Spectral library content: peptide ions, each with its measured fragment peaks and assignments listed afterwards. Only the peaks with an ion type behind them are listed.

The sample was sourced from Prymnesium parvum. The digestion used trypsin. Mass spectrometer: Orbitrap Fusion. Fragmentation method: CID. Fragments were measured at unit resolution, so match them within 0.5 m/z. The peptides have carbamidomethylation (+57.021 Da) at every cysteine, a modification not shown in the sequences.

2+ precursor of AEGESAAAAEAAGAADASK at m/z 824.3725
420.3:703 (y4) | 491.4:462 (y5) |
619.3:954 (y7) | 673.2:290 (y8-NH3) |
687.4:332 (b8) | 690.3:724 (y8) |
758.3:774 (b9) | 761.2:576 (y9) |
789.2:378 (y18²⁺) | 815.4:532 (parent-H2O²⁺) |
890.5:1000 (y10) | 958.4:342 (b11) |
961.5:533 (y11) | 1029.4:673 (b12) |
1032.6:805 (y12) | 1086.5:504 (b13) |
1103.4:550 (y13) | 1228.5:250 (b15) |
1343.4:315 (b16)
Estimated probability: 0.99